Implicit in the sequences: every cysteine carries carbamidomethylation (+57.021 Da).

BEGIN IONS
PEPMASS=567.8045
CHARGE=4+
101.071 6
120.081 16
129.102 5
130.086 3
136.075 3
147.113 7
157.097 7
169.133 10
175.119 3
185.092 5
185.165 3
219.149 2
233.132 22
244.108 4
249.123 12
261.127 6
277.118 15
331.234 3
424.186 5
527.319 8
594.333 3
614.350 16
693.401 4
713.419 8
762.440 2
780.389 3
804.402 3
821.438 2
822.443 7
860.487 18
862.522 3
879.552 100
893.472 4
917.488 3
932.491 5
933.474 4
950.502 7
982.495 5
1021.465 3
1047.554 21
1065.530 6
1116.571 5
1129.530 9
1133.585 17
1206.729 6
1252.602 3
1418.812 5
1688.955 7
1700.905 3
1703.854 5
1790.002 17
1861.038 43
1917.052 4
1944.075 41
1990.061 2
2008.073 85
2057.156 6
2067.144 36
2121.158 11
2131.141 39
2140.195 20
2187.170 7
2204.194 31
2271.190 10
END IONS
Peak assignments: 175.119 is y1 | 233.132 is a2 | 261.127 is b2 | 862.522 is y8-17 | 879.552 is y8 | 1047.554 is b19^2 | 1206.729 is y11 | 1418.812 is y13 | 1688.955 is y15 | 1790.002 is y16 | 1861.038 is y17 | 1944.075 is y18-64 | 1990.061 is y18-18 | 2008.073 is y18 | 2057.156 is y19-64 | 2121.158 is y19
Peptide matches:
- M(ox)IM(ox)ATNRPDVLDPALLRPGR 0.90
Modifications: oxidation on M1 and oxidation on M3
Elemental formula: C96H166N30O29S2
Monoisotopic mass: 2267.1878 Da
Precursor mass error: +0.5 ppm
Explained intensity: 48%
Cleavages seen: 9 of 19

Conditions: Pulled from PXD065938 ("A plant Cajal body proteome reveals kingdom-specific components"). Sample origin: Nicotiana benthamiana. The sample: material: leaf nuclear fractions and isolated Cajal bodies; extract: fluorescence-activated sorted nuclei and particles, crosslink reversed; method: label-free, Orbitrap Exploris 480, top20 HCD; pooled peak list. Proteins were proteolysed with trypsin. The peak lists were processed by MaxQuant, which moves fragments of known charge to their 1+ m/z.